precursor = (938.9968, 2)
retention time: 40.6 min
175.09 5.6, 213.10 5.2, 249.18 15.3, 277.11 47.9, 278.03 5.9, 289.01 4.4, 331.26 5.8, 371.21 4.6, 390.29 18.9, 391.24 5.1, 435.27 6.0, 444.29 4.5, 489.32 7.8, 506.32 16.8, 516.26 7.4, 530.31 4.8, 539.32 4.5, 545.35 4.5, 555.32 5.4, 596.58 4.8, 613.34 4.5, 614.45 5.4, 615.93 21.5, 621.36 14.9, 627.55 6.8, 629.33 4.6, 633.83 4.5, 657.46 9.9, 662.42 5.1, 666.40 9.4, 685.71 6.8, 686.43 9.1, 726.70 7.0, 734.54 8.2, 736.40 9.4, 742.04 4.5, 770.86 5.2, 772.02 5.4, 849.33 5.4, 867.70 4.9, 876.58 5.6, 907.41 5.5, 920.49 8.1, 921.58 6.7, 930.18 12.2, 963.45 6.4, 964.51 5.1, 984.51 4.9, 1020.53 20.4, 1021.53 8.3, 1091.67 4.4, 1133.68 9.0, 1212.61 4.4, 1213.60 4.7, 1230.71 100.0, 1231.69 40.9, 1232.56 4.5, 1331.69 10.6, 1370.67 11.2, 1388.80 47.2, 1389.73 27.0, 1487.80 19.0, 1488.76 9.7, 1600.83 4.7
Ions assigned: 175.09 y(1) +R, 506.32 y(4) +MSI, 621.36 y(5) +D, 736.40 y(6) +D, 849.33 y(7) +L, 963.45 y(8) +N, 1020.53 y(9) +G, 1133.68 y(10) +I, 1230.71 y(11) +P, 615.93 y(11)²⁺, 1331.69 y(12) +T, 666.40 y(12)²⁺, 1388.80 y(13) +G, 1487.80 y(14) +V, 1600.83 y(15) +I, 277.11 b(2) +LY, 390.29 b(3) +I, 1212.61 y(11)-H2O, 1213.60 y(11)-NH3, 657.46 y(12)-H2O²⁺, 1370.67 y(13)-H2O, 629.33 b(6)-H2O, 249.18 a(2), 930.18 prec-H2O²⁺, 391.24 b(3) iso1, 1021.53 y(9) iso1, 1231.69 y(11) iso1, 1389.73 y(13) iso1, 1488.76 y(14) iso1
Best candidate: LYIVGTPIGNLDDMSIR - very high, 99%
Mods: none
Matched intensity: 72%
Bonds covered: 13 of 16
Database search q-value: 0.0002
Observed mass: 1875.979 Da
Residues the ladder does not order: L1-Y2, M14-I16

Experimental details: The sample: organism: enrichment culture (Acetobacterium wieringae and Comamonas sp.); material: cells; medium: H2/bicarbonate minimal medium; treatment: no isoprene; time: 10 days. Enzyme used for proteolysis: trypsin. MS2 spectra: HCD, acquired on Orbitrap Fusion Lumos. Fragment m/z values are accurate only to about 0.5.